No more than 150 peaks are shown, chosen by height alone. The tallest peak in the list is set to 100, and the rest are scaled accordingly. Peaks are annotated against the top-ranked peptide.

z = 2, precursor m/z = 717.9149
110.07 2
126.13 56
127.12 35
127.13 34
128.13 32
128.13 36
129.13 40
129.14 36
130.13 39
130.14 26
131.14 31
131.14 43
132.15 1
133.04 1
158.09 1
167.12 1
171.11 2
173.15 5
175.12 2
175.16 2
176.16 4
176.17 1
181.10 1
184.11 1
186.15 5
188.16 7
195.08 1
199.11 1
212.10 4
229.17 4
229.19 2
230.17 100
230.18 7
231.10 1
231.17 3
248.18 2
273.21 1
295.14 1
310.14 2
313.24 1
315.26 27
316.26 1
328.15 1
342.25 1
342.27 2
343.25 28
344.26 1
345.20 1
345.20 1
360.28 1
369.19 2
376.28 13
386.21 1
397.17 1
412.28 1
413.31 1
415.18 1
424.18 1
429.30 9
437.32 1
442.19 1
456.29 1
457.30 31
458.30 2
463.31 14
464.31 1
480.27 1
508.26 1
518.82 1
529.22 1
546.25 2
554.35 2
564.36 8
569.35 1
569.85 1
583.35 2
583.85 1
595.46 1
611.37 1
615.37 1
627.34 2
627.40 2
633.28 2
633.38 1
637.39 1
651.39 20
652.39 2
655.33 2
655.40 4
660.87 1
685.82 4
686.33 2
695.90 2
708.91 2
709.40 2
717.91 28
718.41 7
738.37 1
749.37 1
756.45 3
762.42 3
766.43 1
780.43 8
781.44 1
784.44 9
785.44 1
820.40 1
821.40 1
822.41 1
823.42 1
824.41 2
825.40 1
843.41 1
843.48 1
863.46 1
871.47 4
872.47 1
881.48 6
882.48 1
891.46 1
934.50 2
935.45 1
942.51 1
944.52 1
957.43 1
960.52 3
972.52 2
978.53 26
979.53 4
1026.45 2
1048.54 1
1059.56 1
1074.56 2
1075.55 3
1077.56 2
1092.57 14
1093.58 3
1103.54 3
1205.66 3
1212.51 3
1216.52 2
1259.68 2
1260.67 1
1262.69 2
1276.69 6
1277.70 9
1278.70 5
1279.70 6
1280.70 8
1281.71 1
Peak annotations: 376.28 = y1, 463.31 = y2, 564.36 = y3, 651.39 = y4, 780.43 = y5, 881.48 = y6, 978.53 = y7, 1092.57 = y8, 343.25 = b1, 457.30 = b2, 554.35 = b3, 655.40 = b4, 784.44 = b5, 871.47 = b6, 972.52 = b7, 1059.56 = b8, 633.38 = y4-H2O, 762.42 = y5-H2O, 863.46 = y6-H2O, 960.52 = y7-H2O, 1074.56 = y8-H2O, 1075.55 = y8-NH3, 637.39 = b4-H2O, 766.43 = b5-H2O, 315.26 = a1, 429.30 = a2, 627.40 = a4, 756.45 = a5, 843.48 = a6, 944.52 = a7, 708.91 = precursor-H2O²⁺, 709.40 = precursor-NH3²⁺, 717.91 = precursor²⁺, 171.11 = int PT-CO, 181.10 = int PT-H2O, 184.11 = int NP-CO, 199.11 = int PT, 212.10 = int NP, 231.10 = int TE, 310.14 = int PTE-H2O, 328.15 = int PTE, 415.18 = int PTES, 442.19 = int NPTE, 230.17 = intact tag, 126.13 = reporter ion, 127.12 = reporter ion, 127.13 = reporter ion, 128.13 = reporter ion, 128.13 = reporter ion, 129.13 = reporter ion, 129.14 = reporter ion, 130.13 = reporter ion, 130.14 = reporter ion, 131.14 = reporter ion, 131.14 = reporter ion, 132.15 = reporter ion+i, 231.17 = intact tag+i, 316.26 = a1+i, 344.26 = b1+i, 458.30 = b2+i, 464.31 = y2+i, 652.39 = y4+i, 718.41 = precursor²⁺+i, 781.44 = y5+i, 785.44 = b5+i, 872.47 = b6+i, 882.48 = y6+i, 979.53 = y7+i, 1093.58 = y8+i
Call: (tmt)-INPTESTSK(tmt)
Match probability: 99%
Close rivals: none
Modified residues: a TMT 6/10/11-plex tag on the N-terminus and a TMT 6/10/11-plex tag on K9; Elemental formula: C56[13C]8H109N13[15N]2O21; Theoretical neutral mass: 1433.8132 Da; Backbone bonds with an ion: 8 of 8; Source protein: Motile sperm domain-containing protein 2 (MOSPD2, Q8NHP6); Location: 294-302; Protein's organism: Homo sapiens; Order not shown by the fragments: none

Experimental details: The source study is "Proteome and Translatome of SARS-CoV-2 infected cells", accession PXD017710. Species: Homo sapiens. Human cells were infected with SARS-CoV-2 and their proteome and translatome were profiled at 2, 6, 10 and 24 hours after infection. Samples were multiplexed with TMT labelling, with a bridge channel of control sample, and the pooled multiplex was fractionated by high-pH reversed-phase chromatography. Recorded for this sample: run type: fraction series; material: cells; fraction: 4. Protein digestion was performed with trypsin. The spectra come from Q Exactive HF, and fragmentation was by HCD.